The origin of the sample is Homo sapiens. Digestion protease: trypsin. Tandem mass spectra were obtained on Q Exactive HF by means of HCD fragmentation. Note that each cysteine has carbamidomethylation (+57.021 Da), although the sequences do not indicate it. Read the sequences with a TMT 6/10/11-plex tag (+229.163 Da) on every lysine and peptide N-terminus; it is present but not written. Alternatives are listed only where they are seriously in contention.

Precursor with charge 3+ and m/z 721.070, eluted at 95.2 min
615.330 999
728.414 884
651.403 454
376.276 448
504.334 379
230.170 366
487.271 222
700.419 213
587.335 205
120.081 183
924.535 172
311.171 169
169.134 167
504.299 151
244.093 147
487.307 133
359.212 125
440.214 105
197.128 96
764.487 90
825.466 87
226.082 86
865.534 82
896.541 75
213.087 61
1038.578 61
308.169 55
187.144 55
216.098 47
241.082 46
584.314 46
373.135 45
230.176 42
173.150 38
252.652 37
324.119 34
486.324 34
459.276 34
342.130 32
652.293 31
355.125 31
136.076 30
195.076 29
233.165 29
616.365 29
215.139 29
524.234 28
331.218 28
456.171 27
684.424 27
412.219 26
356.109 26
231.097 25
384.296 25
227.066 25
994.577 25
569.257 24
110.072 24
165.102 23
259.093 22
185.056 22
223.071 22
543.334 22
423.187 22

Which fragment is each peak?
376.276 [y1 +K]; 504.334 [y2 +Q]; 651.403 [y3 +F]; 764.487 [y4 +L]; 865.534 [y5 +T]; 994.577 [y6 +E]; 359.212 [b1 +E]; 487.271 [b2 +Q]; 615.330 [b3 +Q]; 728.414 [b4 +L]; 825.466 [b5 +P]; 924.535 [b6 +V]; 1038.578 [b7 +N]; 486.324 [y2-H2O]; 487.307 [y2-NH3]; 331.218 [a1]; 459.276 [a2]; 587.335 [a3]; 700.419 [a4]; 896.541 [a6]; 169.134 [int(PV-CO)]; 187.144 [int(TL-CO)]; 197.128 [int(PV)]; 213.087 [int(ET-H2O)]; 215.139 [int(TL)]; 216.098 [int(NE-CO)]; 226.082 [int(NE-H2O)]; 231.097 [int(ET)]; 241.082 [int(EE-H2O)]; 244.093 [int(NE)]; 259.093 [int(EE)]; 311.171 [int(PVN)]; 355.125 [int(NEE-H2O)]; 373.135 [int(NEE)]; 440.214 [int(PVNE)]; 569.257 [int(PVNEE)]; 120.081 [immonium F]; 230.170 [intact tag]

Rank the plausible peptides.
EQQLPVNEETLFQK
Match confidence: 0.99
Runners-up: none found

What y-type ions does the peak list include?
y1, y2, y3, y4, y5 and y6.